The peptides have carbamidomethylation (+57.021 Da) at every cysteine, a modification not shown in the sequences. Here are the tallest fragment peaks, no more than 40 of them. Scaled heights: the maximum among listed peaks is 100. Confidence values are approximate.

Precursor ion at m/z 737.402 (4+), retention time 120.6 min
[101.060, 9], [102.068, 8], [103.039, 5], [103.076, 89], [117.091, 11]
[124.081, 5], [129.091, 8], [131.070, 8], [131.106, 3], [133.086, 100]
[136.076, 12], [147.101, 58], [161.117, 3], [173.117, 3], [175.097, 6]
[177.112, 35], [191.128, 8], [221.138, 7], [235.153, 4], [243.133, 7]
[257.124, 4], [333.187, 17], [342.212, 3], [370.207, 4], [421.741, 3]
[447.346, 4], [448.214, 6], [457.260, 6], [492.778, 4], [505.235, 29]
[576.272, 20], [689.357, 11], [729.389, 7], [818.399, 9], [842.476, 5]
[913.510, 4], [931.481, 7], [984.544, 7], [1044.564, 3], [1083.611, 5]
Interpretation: IGAGAPVYLAAVLEYLTAEILELAGN[Deamidated]ASR (99%)
PTMs: deamidation on N26
Explained intensity: 28%
Bonds covered: 14 of 28
Protein's organism: Homo sapiens
Precursor neutral mass: 2945.579 Da
Fragment assignments:
Imm-Y	136.08
int(GAGA)	257.12
y3	333.19
a5	342.21
b5	370.21
y4	448.21
y5	505.24
y6	576.27
y7	689.36
b8	729.39
y8	818.40
b9	842.48
b10	913.51
y9	931.48
b11	984.54
y10	1044.56
b12	1083.61

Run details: The sample is from Homo sapiens. Sample conditions: material: ejaculated spermatozoa. Proteolysis: trypsin. Dissociation method: HCD.